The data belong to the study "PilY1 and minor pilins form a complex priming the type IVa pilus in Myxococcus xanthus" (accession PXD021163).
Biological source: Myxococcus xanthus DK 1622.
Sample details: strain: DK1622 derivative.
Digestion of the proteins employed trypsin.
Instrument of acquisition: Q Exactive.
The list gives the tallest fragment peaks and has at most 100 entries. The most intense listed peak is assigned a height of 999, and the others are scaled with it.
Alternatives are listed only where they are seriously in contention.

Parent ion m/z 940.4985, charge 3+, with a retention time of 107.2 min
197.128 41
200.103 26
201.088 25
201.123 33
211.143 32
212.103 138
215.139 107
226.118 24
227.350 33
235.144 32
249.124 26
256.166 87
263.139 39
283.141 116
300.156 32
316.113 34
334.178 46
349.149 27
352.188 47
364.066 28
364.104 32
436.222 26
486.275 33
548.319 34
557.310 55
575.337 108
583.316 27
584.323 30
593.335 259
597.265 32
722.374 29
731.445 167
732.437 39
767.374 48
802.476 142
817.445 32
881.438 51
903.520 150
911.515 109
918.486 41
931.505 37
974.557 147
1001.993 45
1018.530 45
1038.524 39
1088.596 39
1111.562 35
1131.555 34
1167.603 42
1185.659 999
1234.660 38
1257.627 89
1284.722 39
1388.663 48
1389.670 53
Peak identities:
197.128: internal VP
201.123: internal TV
212.103: internal PN
249.124: internal TF
256.166: b3
283.141: internal PNA
557.310: b6-H2O
584.323: y12-H2O 2+
593.335: y12 2+
731.445: y7
802.476: y8
903.520: y9
974.557: y10
1088.596: y11
1185.659: y12
1284.722: y13
1388.663: b15
1389.670: b15 13C
Suggested sequence: AALATFVGADADDLGFVPNATAGVSTVLR - probable
Modified residues: none
Elemental formula: C125H199N33O41
Error: +8.3 ppm
Share of listed intensity explained: 62%
From protein: Isopenicillin N epimerase (cefD, Q1D0C8)
Position in protein: 62-90
Organism: Myxococcus xanthus
Measured neutral mass: 2818.474 Da